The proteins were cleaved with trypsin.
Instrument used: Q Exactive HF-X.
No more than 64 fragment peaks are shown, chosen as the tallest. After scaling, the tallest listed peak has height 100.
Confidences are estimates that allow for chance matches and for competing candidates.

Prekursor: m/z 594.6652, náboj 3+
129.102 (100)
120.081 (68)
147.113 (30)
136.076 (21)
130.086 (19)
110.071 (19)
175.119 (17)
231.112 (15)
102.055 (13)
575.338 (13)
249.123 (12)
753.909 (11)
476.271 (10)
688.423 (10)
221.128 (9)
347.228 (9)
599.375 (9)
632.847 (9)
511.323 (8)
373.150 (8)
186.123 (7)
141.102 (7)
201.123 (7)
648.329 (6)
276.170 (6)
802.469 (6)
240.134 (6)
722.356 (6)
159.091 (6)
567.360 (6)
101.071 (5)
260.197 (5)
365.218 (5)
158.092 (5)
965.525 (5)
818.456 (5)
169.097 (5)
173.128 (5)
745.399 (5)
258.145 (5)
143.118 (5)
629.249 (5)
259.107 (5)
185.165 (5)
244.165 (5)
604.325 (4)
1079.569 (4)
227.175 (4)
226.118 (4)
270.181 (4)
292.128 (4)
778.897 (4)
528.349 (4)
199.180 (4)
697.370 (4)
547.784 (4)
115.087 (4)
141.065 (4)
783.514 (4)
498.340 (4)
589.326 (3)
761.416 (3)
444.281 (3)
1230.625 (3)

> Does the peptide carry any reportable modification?
Yes. Modification entry: carbamidomethylation on K5.

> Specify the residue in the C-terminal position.
The residue is lysine (K).

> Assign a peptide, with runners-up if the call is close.
FKLEK[Carbamidomethyl]NYNLVESLK (confidence 90%)

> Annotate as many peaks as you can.
| m/z | ion |
|---|---|
| 102.055 | immonium E |
| 120.081 | immonium F |
| 129.102 | y1-H2O |
| 130.086 | y1-NH3 |
| 136.076 | immonium Y |
| 147.113 | y1 |
| 173.128 | int. SL-CO |
| 186.123 | b3-H2O++ |
| 201.123 | int. SL |
| 260.197 | y2 |
| 276.170 | b2 |
| 347.228 | y3 |
| 476.271 | y4 |
| 547.784 | b8++ |
| 575.338 | y5 |
| 604.325 | b9++ |
| 632.847 | y10++ |
| 688.423 | y6 |
| 697.370 | y11++ |
| 745.399 | y12-NH3++ |
| 753.909 | y12++ |
| 802.469 | y7 |
| 965.525 | y8 |
| 1079.569 | y9 |

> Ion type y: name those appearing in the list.
y1, y2, y3, y4, y5, y6, y7, y8, y9, y10, y11 and y12.

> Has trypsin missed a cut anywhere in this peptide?
Yes, 1; the enzyme did not cut after K2.

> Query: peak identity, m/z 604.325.
The ion b9++ accounts for m/z 604.325: the first 9 residues (FKLEKNYNL), charge 2+.

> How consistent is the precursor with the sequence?
The error is +0.8 ppm, given a calculated m/z of 594.6647.